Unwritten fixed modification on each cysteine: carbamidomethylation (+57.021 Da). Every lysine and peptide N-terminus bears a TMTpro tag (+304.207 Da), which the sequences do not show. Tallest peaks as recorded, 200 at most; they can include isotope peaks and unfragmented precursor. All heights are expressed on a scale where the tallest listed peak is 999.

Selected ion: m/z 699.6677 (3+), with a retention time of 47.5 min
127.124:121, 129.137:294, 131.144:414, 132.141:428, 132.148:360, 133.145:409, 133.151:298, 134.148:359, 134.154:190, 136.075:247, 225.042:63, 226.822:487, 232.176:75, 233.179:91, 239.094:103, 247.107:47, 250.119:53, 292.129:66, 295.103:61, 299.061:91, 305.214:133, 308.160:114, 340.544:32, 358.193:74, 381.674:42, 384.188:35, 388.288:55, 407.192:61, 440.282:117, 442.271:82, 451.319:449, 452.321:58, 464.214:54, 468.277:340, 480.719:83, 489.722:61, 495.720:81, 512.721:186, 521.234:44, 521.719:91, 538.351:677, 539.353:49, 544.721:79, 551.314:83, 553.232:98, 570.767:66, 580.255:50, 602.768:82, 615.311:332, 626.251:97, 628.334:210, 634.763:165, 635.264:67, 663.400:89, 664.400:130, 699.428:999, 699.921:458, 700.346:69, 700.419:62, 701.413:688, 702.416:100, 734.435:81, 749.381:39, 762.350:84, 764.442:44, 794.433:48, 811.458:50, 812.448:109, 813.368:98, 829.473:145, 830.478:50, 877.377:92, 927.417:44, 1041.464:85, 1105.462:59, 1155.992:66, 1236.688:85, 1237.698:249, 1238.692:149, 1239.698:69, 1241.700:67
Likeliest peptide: YM[Oxidation]M[Oxidation]DNNYQYSK
Chance of being right: 0.99
Theoretical neutral mass: 2095.9840 Da | Precursor error: -1.3 ppm | Matched intensity: 54% | Cleavages seen: 9 of 10
Annotation:
ion	m/z
y1	451.319
y2	538.351
y3	701.413
y4	829.473
b1	468.277
b2	615.311
b3	762.350
b4	877.377
b6	1105.462
y4-H2O	811.458
y4-NH3	812.448
b2-CH4SO	551.314
b5-CH4SO	927.417
b6-CH4SO	1041.464
a1	440.282
int YQ	292.129
immonium Y	136.075
intact tag	305.214
tag reporter	127.124
tag reporter	129.137
tag reporter	131.144
tag reporter	132.141
tag reporter	132.148
tag reporter	133.145
tag reporter	133.151
tag reporter	134.148
tag reporter	134.154
y1 iso1	452.321
y2 iso1	539.353
y3 iso1	702.416
y4 iso1	830.478

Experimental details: The digestion used trypsin. Acquisition instrument: Orbitrap Fusion Lumos.